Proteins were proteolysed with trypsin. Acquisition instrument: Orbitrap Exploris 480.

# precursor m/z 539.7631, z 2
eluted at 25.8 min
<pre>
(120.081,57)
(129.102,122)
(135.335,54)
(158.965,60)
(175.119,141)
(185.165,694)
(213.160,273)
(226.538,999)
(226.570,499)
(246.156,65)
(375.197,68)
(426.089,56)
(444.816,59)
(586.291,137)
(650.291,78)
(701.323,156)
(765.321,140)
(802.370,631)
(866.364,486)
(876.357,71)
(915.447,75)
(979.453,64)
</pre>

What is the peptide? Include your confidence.
VLTDQM(ox)EAR - 99%

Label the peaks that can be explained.
  185.165 a2
  802.370 y7-CH4SO
  866.364 y7
  213.160 b2
  701.323 y6-CH4SO
  175.119 y1
  765.321 y6
  586.291 y5-CH4SO
  650.291 y5
  915.447 y8-CH4SO
  375.197 y3
  246.156 y2
  979.453 y8

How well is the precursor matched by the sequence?
-0.8 ppm, based on a calculated m/z of 539.7635.

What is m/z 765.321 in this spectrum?
Peak at m/z 765.321, assigned y6: the last 6 residues (DQMEAR), charge 1+.

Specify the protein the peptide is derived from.
Ribosomal protein L19 (DAEQUDRAFT_711287, A0A165PZA4, Daedalea quercina), residues 154 to 162 (shared; other genes: 1).